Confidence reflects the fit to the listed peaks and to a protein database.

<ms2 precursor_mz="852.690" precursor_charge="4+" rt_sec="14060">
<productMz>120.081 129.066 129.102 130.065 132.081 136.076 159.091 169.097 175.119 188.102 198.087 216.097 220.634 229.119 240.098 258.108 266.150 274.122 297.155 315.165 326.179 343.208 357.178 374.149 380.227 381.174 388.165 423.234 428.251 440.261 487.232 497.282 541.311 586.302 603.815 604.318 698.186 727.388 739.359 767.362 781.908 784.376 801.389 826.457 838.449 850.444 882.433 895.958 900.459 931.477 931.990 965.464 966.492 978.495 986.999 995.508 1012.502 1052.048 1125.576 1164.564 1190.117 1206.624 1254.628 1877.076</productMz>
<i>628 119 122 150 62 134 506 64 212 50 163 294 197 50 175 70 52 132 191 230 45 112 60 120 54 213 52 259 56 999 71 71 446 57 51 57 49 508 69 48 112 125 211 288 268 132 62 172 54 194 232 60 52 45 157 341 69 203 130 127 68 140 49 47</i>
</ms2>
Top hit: NTVLC[+57.0215]NVVEQFLQADLAREPPADVWTPPAR as its M+1 isotope - favoured; else NTVLC[+57.0215]NVVEQ[+0.9840]FLQADLAREPPADVWTPPAR - outside chance
Deamidation and a 13C precursor both add about 1 Da.
Protein match: E3 ubiquitin/ISG15 ligase TRIM25 (TRIM25, Q14258) | Protein's organism: Homo sapiens | Neutral mass: 3406.731 Da (M+1 peak)
What each peak is, taking the likeliest candidate: 120.081 imm(F), 159.091 imm(W), 169.097 int PA, 175.119 y(1), 188.102 a(2), 198.087 b(2)-H2O, 216.097 b(2), 220.634 y(4)²⁺, 229.119 int VE, 240.098 int EQ-H2O, 258.108 int EQ, 266.150 int PPA, 274.122 int LC[+57.0215], 297.155 b(3)-H2O, 315.165 b(3), 326.179 y(3)-NH3, 343.208 y(3), 357.178 int VEQ, 374.149 int C[+57.0215]NV, 381.174 int PPAD, 388.165 int LC[+57.0215]N, 423.234 y(4)-NH3, 428.251 b(4), 440.261 y(4), 487.232 int VLC[+57.0215]N, 541.311 y(5), 603.815 y(11)²⁺, 604.318 y(11)²⁺ iso1, 727.388 y(6), 781.908 y(14)²⁺, 801.389 b(7), 826.457 y(7), 838.449 y(15)²⁺, 895.958 y(16)²⁺, 900.459 b(8), 931.477 y(17)²⁺, 986.999 y(18)-NH3²⁺, 995.508 y(18)²⁺, 1052.048 y(19)²⁺, 1125.576 y(20)²⁺, 1206.624 y(11)

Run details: Organism(s): Homo sapiens. The sample: material: fibroblast cells; treatment: interleukin 1-beta; extract: nuclear protein fraction; method: data-dependent LC-MS/MS, Q Exactive, label-free. The peptides result from digestion with trypsin. For these spectra the fragmentation method was HCD.